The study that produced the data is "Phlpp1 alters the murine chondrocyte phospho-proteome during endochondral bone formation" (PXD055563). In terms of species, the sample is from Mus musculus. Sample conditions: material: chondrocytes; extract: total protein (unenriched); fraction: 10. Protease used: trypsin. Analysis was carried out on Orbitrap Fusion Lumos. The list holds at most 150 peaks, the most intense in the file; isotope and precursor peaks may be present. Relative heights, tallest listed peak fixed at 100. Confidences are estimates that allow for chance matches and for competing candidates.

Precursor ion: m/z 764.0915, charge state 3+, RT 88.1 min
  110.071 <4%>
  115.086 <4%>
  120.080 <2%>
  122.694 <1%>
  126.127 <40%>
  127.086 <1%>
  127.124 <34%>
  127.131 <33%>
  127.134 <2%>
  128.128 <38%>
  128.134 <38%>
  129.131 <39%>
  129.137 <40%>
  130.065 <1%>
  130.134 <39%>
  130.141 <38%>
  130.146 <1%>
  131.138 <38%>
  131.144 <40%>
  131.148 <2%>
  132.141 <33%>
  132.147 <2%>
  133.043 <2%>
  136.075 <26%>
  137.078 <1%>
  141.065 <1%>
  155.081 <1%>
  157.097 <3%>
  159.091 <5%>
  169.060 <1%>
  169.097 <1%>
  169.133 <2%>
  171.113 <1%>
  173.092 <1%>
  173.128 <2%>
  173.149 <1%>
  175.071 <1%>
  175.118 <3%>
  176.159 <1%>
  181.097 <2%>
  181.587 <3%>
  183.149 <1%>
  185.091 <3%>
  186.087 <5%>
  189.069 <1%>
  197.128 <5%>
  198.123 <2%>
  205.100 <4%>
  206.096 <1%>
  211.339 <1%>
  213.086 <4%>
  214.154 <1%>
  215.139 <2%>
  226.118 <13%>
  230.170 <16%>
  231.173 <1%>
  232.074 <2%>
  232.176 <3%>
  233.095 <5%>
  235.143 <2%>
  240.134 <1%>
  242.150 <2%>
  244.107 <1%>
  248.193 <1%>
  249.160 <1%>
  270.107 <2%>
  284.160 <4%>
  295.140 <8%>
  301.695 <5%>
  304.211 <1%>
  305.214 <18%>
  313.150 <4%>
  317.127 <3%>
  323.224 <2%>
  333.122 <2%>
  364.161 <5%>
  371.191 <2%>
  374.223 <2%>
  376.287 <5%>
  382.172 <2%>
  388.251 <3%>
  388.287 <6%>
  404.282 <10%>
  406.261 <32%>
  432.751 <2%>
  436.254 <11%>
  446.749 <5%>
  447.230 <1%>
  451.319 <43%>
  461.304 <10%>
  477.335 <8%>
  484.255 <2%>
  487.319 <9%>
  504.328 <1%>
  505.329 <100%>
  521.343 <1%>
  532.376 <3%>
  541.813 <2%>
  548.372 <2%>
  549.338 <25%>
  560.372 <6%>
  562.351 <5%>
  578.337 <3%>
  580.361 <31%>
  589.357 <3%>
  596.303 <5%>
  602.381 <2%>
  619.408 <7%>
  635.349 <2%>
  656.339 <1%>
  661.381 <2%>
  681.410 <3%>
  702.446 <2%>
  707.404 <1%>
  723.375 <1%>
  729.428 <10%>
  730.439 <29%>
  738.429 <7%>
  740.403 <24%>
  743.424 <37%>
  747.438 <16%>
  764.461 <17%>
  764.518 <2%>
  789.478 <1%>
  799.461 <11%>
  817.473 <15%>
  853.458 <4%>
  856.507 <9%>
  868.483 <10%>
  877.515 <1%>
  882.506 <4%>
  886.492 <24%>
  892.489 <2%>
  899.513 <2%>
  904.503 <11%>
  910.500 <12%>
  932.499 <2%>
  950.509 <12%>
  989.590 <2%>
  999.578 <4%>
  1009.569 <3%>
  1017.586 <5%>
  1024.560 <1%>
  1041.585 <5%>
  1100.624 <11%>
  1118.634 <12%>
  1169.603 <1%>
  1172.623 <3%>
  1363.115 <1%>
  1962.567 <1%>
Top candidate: (tmtpro)-TVPQSSLTMGQLYEK(tmtpro) 0.99
Molecular formula: C89[13C]14H170N20[15N]4O31S
Cleavages seen: 13 of 14
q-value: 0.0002
Protein: Gamma-aminobutyric acid receptor-associated protein-like 2 (Gabarapl2, P60521)
Residues: 83-97
Measured neutral mass: 2289.253 Da
Stretches of unproven order: G10-Q11
Fragment matches: reporter ion (126.127) | reporter ion (127.124) | reporter ion (127.131) | reporter ion (127.134) | reporter ion (128.128) | reporter ion (128.134) | reporter ion (129.131) | reporter ion (129.137) | reporter ion (130.134) | reporter ion (130.141) | reporter ion (130.146) | reporter ion (131.138) | reporter ion (131.144) | reporter ion (131.148) | reporter ion (132.141) | reporter ion (132.147) | imm(Y) (136.075) | imm(Y) iso1 (137.078) | internal VP-CO (169.133) | internal SS (175.071) | internal GQ (186.087) | internal MG (189.069) | internal VP (197.128) | internal PQ-CO (198.123) | internal TM-CO (205.100) | internal QL-CO (214.154) | internal LT (215.139) | internal PQ (226.118) | internal TM (233.095) | internal QL (242.150) | internal PQS-H2O (295.140) | intact tag (305.214) | internal PQS (313.150) | internal MGQ (317.127) | b1 (406.261) | y1 (451.319) | a2 (477.335) | b2-H2O (487.319) | b2 (505.329) | y2-H2O (562.351) | y2 (580.361) | b3 (602.381) | a4 (702.446) | b4 (730.439) | y3 (743.424) | a5 (789.478) | b5-H2O (799.461) | b5 (817.473) | y4 (856.507) | b6-H2O (886.492) | b6 (904.503) | a7 (989.590) | b7-H2O (999.578) | b7 (1017.586) | y6-NH3 (1024.560) | y6 (1041.585) | b8-H2O (1100.624) | b8 (1118.634) | y7 (1172.623)